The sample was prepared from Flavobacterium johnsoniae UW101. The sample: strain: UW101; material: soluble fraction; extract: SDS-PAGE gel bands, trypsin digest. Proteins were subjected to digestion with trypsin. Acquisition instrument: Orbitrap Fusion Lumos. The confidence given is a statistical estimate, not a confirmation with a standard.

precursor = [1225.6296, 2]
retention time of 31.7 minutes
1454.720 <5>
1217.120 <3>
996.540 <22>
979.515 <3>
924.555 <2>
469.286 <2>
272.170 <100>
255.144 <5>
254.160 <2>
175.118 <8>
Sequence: RAGIAPLTTDGVNASAGGVQINDPR - 0.60
Ion assignments:
175.118	y1
272.170	y2
1454.720	y15
469.286	b5
996.540	b10
254.160	y2-H2O
255.144	y2-NH3
979.515	b10-NH3
1217.120	prec-NH3²⁺